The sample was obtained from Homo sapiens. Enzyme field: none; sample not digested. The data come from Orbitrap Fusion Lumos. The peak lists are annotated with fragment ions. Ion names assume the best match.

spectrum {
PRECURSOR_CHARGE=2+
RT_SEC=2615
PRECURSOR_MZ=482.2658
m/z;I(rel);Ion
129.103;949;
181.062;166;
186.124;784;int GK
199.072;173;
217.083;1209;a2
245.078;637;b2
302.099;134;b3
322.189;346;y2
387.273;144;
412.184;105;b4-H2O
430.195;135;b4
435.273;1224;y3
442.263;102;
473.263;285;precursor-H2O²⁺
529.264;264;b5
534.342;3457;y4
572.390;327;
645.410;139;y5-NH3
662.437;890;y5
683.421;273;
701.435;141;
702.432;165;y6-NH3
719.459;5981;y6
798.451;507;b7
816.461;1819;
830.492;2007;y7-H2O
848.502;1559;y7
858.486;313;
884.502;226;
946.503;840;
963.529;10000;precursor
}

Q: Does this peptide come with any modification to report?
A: No, nothing to report.

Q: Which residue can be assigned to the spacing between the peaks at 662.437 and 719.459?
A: The gap amounts to 57.022; the matching residue is glycine (G) at residue mass 57.021.

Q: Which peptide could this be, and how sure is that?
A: DEGKVIRF
P(correct): 99%

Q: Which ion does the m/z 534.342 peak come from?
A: The m/z 534.342 peak is y4, meaning the last 4 residues (VIRF), charge 1+.

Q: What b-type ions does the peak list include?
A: b2, b3, b4, b5 and b7.